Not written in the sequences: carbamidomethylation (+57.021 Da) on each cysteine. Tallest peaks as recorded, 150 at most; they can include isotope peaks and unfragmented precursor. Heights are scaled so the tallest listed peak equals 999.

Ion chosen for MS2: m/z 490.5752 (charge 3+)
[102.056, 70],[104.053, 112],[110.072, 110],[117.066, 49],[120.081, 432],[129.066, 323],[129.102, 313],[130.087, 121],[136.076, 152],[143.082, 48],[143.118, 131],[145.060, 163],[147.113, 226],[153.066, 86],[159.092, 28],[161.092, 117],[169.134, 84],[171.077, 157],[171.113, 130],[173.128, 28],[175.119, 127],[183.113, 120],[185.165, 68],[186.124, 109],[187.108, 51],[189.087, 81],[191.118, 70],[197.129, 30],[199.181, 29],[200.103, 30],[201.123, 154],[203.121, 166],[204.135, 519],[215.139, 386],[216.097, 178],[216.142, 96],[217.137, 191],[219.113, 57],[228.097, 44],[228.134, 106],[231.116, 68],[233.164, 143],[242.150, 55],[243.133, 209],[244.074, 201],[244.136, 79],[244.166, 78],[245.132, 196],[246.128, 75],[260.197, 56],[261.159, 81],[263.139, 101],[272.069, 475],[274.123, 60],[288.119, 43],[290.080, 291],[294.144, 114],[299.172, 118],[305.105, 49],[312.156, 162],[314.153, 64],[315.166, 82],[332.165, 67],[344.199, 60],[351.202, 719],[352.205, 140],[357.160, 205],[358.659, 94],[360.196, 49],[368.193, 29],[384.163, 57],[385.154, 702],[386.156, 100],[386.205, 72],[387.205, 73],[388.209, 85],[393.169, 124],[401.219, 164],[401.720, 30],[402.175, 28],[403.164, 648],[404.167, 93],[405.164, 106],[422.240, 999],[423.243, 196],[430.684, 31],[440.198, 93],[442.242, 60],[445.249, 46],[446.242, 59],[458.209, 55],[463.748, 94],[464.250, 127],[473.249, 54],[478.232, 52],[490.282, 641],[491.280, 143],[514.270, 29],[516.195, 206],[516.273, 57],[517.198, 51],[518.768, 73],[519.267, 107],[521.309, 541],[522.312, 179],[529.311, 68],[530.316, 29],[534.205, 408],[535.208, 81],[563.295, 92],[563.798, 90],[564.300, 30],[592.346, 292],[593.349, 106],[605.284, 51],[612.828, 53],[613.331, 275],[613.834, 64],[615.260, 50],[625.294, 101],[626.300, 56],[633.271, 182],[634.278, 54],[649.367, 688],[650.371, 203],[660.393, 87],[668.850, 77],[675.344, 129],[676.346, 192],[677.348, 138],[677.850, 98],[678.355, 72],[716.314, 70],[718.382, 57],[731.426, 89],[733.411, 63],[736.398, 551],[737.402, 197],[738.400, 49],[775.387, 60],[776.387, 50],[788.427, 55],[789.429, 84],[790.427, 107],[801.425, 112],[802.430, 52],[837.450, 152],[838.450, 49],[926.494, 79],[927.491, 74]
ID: ECIMVTSGAVAFGK (99%)
Modifications: only the fixed ones
Elemental formula: C63H104N16O20S2
Cleavages seen: 12 of 13
Source protein: Uncharacterized protein (PSYICH_LOCUS665, A0A9P0CKB1)
Protein's organism: Psylliodes chrysocephalus
Peak labels: 422.240 (y4), 351.202 (y3), 385.154 (b3-H2O), 649.367 (y7), 403.164 (b3), 736.398 (y8), 521.309 (y5), 204.135 (y2), 272.069 (b2-H2O), 120.081 (immonium F), 534.205 (b4), 129.066 (internal GA), 129.102 (y1-H2O), 592.346 (y6), 290.080 (b2), 147.113 (y1), 516.195 (b4-H2O), 650.371 (y7 isotope), 737.402 (y8 isotope), 423.243 (y4 isotope), 245.132 (internal IM), 217.137 (internal IM-CO), 633.271 (b5), 522.312 (y5 isotope), 216.097 (internal SGA), 203.121 (internal MV-CO), 145.060 (internal SG), 171.077 (internal TS-H2O), 201.123 (internal VT), 837.450 (y9), 352.205 (y3 isotope), 143.118 (internal AV-CO), 171.113 (internal AV), 130.087 (y1-NH3), 183.113 (internal VT-H2O), 299.172 (internal GAVA), 161.092 (internal TS-CO), 104.053 (immonium M), 186.124 (y2-H2O), 228.134 (internal GAV), 405.164 (internal CIM), 593.349 (y6 isotope), 386.156 (b3-H2O isotope), 404.167 (b3 isotope), 315.166 (internal SGAV), 189.087 (internal TS), 261.159 (y5^2), 535.208 (b4 isotope), 246.128 (internal CI-CO), 191.118 (internal AF-CO), 102.056 (a1), 716.314 (b6-H2O), 231.116 (internal MV), 332.165 (internal MVT), 314.153 (internal MVT-H2O), 344.199 (internal IMV), 274.123 (internal CI), 718.382 (y8-H2O), 219.113 (internal AF), 242.150 (internal AVA), 634.278 (b5 isotope), 517.198 (b4-H2O isotope), 187.108 (y2-NH3), 615.260 (b5-H2O), 117.066 (internal SG-CO), 738.400 (y8 2nd isotope), 838.450 (y9 isotope), 445.249 (internal IMVT), 173.128 (internal VT-CO)
Further peaks fit a co-eluting peptide: KYDAFLASEALIK, 3+, precursor 490.27. Ions: 260.197 (y2), 478.232 (b4), 625.294 (b5), 660.393 (y6), 731.426 (y7)

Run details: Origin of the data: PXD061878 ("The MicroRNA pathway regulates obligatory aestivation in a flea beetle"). The analysed material came from Psylliodes chrysocephalus. Conditions of this sample: material: whole body, adult females (pool of 4). The proteins were cleaved with trypsin. The peptide ions were fragmented by HCD; the mass spectrometer was Q Exactive.